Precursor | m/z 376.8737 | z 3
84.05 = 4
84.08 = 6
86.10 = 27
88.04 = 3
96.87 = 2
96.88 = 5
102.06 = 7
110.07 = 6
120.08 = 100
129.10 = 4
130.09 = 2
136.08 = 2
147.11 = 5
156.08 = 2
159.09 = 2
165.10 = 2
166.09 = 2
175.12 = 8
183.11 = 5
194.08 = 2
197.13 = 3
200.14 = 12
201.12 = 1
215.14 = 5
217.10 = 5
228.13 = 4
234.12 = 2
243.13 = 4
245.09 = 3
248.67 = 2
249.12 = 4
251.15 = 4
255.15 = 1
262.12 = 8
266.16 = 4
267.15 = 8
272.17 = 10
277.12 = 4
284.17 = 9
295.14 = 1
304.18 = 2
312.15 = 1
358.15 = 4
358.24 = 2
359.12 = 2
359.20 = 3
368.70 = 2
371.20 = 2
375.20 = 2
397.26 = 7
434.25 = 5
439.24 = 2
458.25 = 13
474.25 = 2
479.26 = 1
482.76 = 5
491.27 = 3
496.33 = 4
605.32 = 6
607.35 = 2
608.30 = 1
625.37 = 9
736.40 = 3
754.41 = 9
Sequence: FNLEEVLHK
Confidence in the match: firm, 99%
Other candidates: none close
Mods: none | Precursor error: +1.6 ppm | Explained intensity: 72% | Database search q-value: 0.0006 | Termini: one end was not made by the enzyme | Order taken from the database: none
Fragment annotation: F immonium = 120.08, L/I immonium = 86.10, int NL-CO = 200.14, y6 = 754.41, y2 = 284.17, y5 = 625.37, b2 = 262.12, y3 = 397.26, E immonium = 102.06, H immonium = 110.07, K-NH3 immonium = 84.08, y7^2 = 434.25, int LE-CO = 215.14, y1 = 147.11, y8-NH3^2 = 482.76, int LH = 251.15, y1-H2O = 129.10, int NL = 228.13, E-H2O immonium = 84.05, y4 = 496.33, int LE = 243.13, y2-H2O = 266.16, y6-H2O = 736.40, b2-NH3 = 245.09, y8^2 = 491.27, y1-NH3 = 130.09, y6-H2O^2 = 368.70, y4^2 = 248.67, y5-H2O = 607.35, y5-H2O^2 = 304.18, b3 = 375.20, precursor-NH3^3 = 371.20, a2 = 234.12, int EVLH = 479.26

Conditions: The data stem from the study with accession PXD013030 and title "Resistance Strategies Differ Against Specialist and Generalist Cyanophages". Sample details: organism: Synechococcus; treatment: cyanophage infection. Proteins were digested with trypsin. Which instrument and fragmentation? Q Exactive and HCD.